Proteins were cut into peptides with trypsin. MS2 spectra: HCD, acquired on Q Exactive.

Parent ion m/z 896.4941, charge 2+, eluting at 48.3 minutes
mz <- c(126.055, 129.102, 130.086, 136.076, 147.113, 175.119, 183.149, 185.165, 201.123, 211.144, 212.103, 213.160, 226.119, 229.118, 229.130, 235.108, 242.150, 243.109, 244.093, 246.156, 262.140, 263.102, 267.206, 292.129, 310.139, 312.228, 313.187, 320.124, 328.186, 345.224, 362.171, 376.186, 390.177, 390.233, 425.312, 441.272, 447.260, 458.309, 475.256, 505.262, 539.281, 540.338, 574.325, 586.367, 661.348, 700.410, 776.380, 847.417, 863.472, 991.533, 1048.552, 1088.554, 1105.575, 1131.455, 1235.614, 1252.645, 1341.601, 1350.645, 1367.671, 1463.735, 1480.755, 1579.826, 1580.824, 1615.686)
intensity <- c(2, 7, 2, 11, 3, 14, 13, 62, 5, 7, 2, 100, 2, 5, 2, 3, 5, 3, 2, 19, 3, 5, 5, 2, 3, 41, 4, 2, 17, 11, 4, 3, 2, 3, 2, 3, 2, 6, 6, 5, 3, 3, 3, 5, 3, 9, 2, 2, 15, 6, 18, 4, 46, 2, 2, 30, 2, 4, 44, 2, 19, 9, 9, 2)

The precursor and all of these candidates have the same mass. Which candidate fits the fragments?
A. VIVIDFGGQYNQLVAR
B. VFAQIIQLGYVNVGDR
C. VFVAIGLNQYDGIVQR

Choice A, VIVIDFGGQYNQLVAR. b and y ions matched: 18 for A, 1 for B and 1 for C.

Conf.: 0.99
Fragment annotation: 213.160 -> b2; 185.165 -> a2; 1105.575 -> y10; 1367.671 -> y12; 312.228 -> b3; 1252.645 -> y11; 1480.755 -> y13; 246.156 -> y2; 1048.552 -> y9; 328.186 -> int(VID); 863.472 -> y7; 175.119 -> y1; 136.076 -> imm(Y); 345.224 -> y3; 1580.824 -> y14+i; 700.410 -> y6; 1579.826 -> y14; 475.256 -> int(VIDF); 458.309 -> y4; 991.533 -> y8; 229.118 -> int(ID); 201.123 -> int(ID-28); 586.367 -> y5; 242.150 -> int(QL); 263.102 -> int(DF); 1350.645 -> y12-17; 1088.554 -> y10-17; 243.109 -> int(NQ); 540.338 -> b5; 376.186 -> int(IDF); 235.108 -> int(DF-28); 441.272 -> int(IVID); 425.312 -> b4; 1235.614 -> y11-17; 229.130 -> y2-17; 1463.735 -> y13-17; 292.129 -> int(QY); 320.124 -> int(DFG); 390.177 -> int(FGGQ)